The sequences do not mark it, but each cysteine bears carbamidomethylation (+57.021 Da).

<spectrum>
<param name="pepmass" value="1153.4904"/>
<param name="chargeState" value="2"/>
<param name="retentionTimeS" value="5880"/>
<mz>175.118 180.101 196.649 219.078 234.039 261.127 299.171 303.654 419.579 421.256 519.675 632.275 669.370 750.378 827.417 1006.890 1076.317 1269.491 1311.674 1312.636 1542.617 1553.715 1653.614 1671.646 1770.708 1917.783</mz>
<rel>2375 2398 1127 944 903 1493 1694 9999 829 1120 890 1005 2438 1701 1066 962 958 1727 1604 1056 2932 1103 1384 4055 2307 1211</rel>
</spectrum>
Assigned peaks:
1671.646 y13
1542.617 y12
175.118 y1
1770.708 y14
1269.491 y10
750.378 y6
261.127 b2
1917.783 y15
421.256 y3
Possible sequences:
#1 LM(+15.99)AGFVECLDCEDAEEFVR (confidence 0.99)
Matched intensity: 38%; From protein: Nuclear pore complex protein Nup205 (NUP205, Q92621); Position in protein: 947-965; Observed mass: 2304.966 Da

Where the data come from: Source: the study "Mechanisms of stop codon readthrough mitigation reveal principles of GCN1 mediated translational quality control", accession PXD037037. The study's record names Caenorhabditis elegans and Homo sapiens. Protease for the digest: trypsin. Mass spectrometer: Q Exactive HF. Fragmentation method: HCD.